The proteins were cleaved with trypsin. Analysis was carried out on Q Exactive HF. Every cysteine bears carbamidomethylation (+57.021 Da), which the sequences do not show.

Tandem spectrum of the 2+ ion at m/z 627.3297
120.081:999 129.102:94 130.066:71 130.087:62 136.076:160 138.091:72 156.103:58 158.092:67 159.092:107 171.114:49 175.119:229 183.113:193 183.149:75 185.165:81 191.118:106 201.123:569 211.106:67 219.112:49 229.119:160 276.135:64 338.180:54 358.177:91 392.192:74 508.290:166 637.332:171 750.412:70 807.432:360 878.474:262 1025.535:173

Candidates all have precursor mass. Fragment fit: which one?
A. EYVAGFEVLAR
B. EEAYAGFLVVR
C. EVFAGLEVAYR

Candidate C. Ion matches (b and y): 1 for A, 1 for B and 9 for C.

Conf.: firm
Assigned peaks: 120.08 -> immonium F | 136.08 -> immonium Y | 158.09 -> y1-NH3 | 171.11 -> GL internal | 175.12 -> y1 | 191.12 -> FA-CO internal | 201.12 -> a2 | 211.11 -> b2-H2O | 219.11 -> FA internal | 229.12 -> b2 | 276.14 -> FAG internal | 338.18 -> y2 | 358.18 -> b3-H2O | 392.19 -> y3-NH3 | 508.29 -> y4 | 637.33 -> y5 | 750.41 -> y6 | 807.43 -> y7 | 878.47 -> y8 | 1025.54 -> y9